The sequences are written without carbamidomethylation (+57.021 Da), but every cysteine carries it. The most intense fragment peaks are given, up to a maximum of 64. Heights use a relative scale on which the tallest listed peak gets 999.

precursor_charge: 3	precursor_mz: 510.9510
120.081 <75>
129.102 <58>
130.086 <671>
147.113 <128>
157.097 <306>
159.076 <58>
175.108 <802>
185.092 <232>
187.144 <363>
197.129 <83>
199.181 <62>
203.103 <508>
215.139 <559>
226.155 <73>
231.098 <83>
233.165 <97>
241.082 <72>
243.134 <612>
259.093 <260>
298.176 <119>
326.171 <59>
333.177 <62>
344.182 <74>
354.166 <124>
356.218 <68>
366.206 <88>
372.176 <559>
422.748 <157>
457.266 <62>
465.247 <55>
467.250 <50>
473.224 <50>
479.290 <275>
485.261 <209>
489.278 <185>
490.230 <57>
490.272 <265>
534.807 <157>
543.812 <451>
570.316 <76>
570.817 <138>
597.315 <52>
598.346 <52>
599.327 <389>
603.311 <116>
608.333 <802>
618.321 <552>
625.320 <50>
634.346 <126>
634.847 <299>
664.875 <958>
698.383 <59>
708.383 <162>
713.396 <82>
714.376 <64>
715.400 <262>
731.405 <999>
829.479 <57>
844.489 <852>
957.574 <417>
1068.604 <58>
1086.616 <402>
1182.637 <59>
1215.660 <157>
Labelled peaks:
y1	147.113
y3	333.177
y4	489.278
y5	618.321
y6	731.405
y6²⁺	366.206
y7	844.489
y7²⁺	422.748
y8	957.574
y8²⁺	479.290
y9	1086.616
y9²⁺	543.812
y10	1215.660
y10²⁺	608.333
y11²⁺	664.875
y12²⁺	715.400
b2	203.103
y1-H2O	129.102
y1-NH3	130.086
y6-H2O	713.396
y6-NH3	714.376
y9-H2O	1068.604
y9-H2O²⁺	534.807
y10-H2O²⁺	599.327
b2-H2O	185.092
b3-H2O	298.176
a2	175.108
int TL-CO	187.144
int TL-H2O	197.129
int TL	215.139
int EE-CO	231.098
int EE-H2O	241.082
int LE	243.134
int EE	259.093
int TLE-H2O	326.171
int TLE	344.182
int LEE-H2O	354.166
int ELL	356.218
int LEE	372.176
int TLEE	473.224
int LEEL	485.261
First choice: TTLEELLIERGEK [very high, 99%]
Modified residues: none
Error: +0.7 ppm
Order taken from the database: G11-E12

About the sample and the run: Protein cleavage by trypsin. MS instrument: Q Exactive.